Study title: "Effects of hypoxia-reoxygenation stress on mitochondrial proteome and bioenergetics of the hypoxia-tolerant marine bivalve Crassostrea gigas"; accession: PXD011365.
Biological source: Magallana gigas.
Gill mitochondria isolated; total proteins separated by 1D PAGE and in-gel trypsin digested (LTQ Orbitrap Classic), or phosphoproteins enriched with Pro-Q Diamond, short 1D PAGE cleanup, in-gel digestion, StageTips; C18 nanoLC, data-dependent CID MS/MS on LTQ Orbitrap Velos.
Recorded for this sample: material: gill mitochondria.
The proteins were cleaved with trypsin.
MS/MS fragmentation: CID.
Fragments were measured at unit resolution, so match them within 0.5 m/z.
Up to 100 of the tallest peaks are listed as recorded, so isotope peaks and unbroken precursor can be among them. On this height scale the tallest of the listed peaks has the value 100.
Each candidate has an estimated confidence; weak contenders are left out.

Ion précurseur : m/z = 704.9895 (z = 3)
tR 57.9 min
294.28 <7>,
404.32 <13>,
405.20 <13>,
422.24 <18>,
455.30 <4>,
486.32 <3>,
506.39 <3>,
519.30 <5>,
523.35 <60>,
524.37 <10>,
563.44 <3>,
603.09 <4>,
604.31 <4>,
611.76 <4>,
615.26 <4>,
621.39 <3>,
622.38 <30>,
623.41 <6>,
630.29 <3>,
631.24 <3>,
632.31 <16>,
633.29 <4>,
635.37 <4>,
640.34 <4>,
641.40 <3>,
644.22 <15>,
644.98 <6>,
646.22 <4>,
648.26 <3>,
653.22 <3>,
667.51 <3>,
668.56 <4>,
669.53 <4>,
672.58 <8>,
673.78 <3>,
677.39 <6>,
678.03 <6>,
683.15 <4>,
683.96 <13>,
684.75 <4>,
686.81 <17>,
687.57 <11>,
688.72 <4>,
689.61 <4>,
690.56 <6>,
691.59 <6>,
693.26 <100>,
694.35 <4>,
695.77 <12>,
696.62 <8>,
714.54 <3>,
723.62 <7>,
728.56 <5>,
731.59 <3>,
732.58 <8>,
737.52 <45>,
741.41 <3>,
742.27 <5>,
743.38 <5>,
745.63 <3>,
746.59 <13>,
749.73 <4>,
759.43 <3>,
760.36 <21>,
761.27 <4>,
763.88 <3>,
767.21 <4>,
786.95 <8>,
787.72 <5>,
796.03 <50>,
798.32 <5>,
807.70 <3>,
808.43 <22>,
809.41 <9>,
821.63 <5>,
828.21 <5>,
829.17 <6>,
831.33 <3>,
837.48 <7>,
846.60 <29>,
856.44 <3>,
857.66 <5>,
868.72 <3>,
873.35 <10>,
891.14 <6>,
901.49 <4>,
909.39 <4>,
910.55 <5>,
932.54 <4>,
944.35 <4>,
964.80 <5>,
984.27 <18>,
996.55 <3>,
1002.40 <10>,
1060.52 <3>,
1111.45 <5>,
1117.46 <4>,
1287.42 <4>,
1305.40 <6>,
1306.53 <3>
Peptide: ANM[+15.9949]DALQLEDSTWVTQM[+15.9949]K
Chance of being right: 99%
Elemental formula: C88H141N23O33S2; Monoisotopic mass: 2111.9504 Da; Mass error: -1.7 ppm; Bonds covered: 12 of 17; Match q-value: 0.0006; Observed mass: 2111.947 Da; Residues the ladder does not order: A1-A5, Q16-M17
Assigned peaks: y3-H2O = 404.32; y3 = 422.24; b5 = 519.30; y4 = 523.35; y4 iso1 = 524.37; b6-NH3 = 615.26; y5 = 622.38; y5 iso1 = 623.41; b6 = 632.31; b6 iso1 = 633.29; b12-H2O^2 = 644.22; y11^2 = 677.39; y12-H2O^2 = 732.58; b13-H2O^2 = 737.52; y12^2 = 741.41; b7-NH3 = 743.38; b13^2 = 746.59; b7 = 760.36; b7 iso1 = 761.27; b14^2 = 796.03; y6 = 808.43; y6 iso1 = 809.41; b15^2 = 846.60; b8-NH3 = 856.44; b8 = 873.35; y7 = 909.39; b17^2 = 984.27; y8 = 996.55; b9 = 1002.40; y9 = 1111.45; b10 = 1117.46